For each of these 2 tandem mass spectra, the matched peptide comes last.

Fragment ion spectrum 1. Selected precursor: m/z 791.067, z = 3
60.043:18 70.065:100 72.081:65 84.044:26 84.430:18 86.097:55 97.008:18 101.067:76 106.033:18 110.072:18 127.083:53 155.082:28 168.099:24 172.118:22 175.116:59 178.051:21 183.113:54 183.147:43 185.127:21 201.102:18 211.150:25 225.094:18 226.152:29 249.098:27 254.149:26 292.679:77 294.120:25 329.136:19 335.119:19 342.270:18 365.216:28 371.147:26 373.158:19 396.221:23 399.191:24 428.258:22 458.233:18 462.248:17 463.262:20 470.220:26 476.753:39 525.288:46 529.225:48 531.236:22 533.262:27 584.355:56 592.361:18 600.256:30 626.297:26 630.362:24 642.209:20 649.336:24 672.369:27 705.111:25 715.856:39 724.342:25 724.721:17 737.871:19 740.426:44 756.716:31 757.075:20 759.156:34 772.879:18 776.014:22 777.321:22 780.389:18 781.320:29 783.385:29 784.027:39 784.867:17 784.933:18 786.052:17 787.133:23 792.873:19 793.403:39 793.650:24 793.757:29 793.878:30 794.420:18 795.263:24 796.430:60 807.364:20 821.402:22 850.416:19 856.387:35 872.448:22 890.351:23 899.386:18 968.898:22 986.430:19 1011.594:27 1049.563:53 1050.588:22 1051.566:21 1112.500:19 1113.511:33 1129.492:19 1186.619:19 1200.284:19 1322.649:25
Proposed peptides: {"AGAEAEAGAGAGAGAPLPGVPDPGAALR": "very likely, 90%"}
Mods: none | Calculated mass: 2370.1928 Da
Fragment annotation: immonium P at 70.07; immonium V at 72.08; immonium E-H2O at 84.04; immonium L/I at 86.10; y1 at 175.12; int(PGV) at 254.15; y6++ at 292.68; int(PLPG) at 365.22; y11++ at 525.29; b6 at 529.23; y6 at 584.36; b7 at 600.26; y13++ at 630.36; y18-H2O++ at 784.93; y8 at 796.43; b11 at 856.39; y11 at 1049.56; b15 at 1112.50; b17 at 1322.65

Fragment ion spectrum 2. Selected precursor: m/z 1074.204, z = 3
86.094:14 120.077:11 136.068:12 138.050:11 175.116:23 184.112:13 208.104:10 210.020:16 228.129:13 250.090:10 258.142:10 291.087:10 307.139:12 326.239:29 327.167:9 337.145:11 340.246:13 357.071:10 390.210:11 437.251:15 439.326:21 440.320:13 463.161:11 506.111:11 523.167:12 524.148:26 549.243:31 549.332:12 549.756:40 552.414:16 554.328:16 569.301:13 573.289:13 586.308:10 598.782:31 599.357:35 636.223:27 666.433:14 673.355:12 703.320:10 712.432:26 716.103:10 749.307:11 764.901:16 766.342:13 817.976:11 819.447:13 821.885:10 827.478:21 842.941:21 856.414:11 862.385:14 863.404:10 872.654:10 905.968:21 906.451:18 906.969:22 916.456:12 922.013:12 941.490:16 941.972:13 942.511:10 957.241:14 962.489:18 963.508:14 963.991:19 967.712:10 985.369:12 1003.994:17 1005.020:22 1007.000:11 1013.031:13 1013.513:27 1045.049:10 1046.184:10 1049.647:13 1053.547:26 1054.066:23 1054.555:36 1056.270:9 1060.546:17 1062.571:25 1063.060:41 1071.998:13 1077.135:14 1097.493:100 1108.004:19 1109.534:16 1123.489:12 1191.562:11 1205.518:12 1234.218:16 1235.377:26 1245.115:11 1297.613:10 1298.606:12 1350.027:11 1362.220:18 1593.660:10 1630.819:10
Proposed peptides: {"MKEIAEAYLGHPVSNAVITVPAYFNDSQR": "very likely, 90%"}
Mods: none | Calculated mass: 3219.6023 Da
Fragment annotation: immonium L/I at 86.09; immonium F at 120.08; y1 at 175.12; y3 at 390.21; y9++ at 549.24; y10++ at 598.78; y6-NH3 at 749.31; y6 at 766.34; b16++ at 856.41; b17++ at 905.97; b18++ at 962.49; b19-H2O++ at 1003.99; b19++ at 1013.03; b20-H2O++ at 1053.55; b20-NH3++ at 1054.07; b20++ at 1062.57; y9 at 1097.49; y11 at 1297.61; y11 M+1 at 1298.61

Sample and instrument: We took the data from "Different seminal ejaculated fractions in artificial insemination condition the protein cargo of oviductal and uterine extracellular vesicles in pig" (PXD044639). The specimen is from Sus scrofa domesticus. Sows were inseminated with one of three cumulative boar ejaculate fractions (F1 sperm-rich fraction; F2 F1 plus intermediate fraction; F3 F2 plus post-sperm-rich fraction) or left non-inseminated as controls, with five sows per group. Six days later, extracellular vesicles were isolated from oviductal and uterine flushings and their protein cargo was profiled. These runs appear to be oviductal samples, with the four groups coded A–D. Oviductal flushing EVs isolated by serial ultracentrifugation; in-solution trypsin digestion with ProteaseMax, DTT/IAA; AdvanceBio Peptide Mapping C18 column, 0–40% acetonitrile gradient; Agilent 6550 Q-TOF, positive ESI, auto MS/MS. Digestion was done with trypsin. Precursor fragmentation: CID.